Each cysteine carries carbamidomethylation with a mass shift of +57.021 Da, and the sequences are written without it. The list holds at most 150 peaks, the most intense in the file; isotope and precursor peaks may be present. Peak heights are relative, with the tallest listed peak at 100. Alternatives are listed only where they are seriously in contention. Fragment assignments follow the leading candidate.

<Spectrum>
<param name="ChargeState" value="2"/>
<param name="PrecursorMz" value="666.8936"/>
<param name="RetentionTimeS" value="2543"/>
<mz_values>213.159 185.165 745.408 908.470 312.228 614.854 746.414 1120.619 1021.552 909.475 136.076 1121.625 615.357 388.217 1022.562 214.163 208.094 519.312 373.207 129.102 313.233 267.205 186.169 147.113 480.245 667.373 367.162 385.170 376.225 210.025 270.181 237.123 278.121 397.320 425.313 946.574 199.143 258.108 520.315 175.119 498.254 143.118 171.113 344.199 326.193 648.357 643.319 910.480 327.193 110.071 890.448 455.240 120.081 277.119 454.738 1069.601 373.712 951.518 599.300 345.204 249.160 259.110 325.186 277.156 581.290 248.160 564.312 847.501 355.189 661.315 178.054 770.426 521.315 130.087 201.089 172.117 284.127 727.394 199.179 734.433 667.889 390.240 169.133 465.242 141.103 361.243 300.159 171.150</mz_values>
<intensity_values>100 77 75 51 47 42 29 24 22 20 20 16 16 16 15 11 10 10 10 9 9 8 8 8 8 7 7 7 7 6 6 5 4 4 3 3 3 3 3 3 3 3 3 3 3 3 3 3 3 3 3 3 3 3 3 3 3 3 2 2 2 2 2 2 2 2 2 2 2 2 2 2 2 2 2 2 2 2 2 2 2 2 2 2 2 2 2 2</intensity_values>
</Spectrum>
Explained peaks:
147.113	y1
248.160	y2
361.243	y3
519.312	y5
648.357	y6
745.408	y7
373.207	y7^2
908.470	y8
454.738	y8^2
1021.552	y9
1120.619	y10
213.159	b2
312.228	b3
425.313	b4
129.102	y1-H2O
130.087	y1-NH3
727.394	y7-H2O
185.165	a2
171.150	int VV-CO
199.143	int VV
249.160	int IY-CO
277.156	int IY
376.225	int VIY
385.170	int PEGT
498.254	int PEGTI
599.300	int PEGTIT
136.076	immonium Y
186.169	a2+i
214.163	b2+i
313.233	b3+i
373.712	y7^2+i
455.240	y8^2+i
520.315	y5+i
521.315	y5+2i
746.414	y7+i
909.475	y8+i
910.480	y8+2i
1022.562	y9+i
1121.625	y10+i
Possible peptides:
- IVVIYPEGTITK (99%)
PTMs: none
Mass error: +1.9 ppm
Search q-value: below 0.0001
Source protein: 1-acyl-sn-glycerol-3-phosphate acyltransferase (RAM_08785, A0A9R0NTA6)
Organism: Amycolatopsis mediterranei
Precursor neutral mass: 1331.773 Da

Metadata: Organism: Amycolatopsis mediterranei S699. Sample details: material: cells. Proteins were cut into peptides with trypsin. The mass spectrometer used for acquisition was Q Exactive.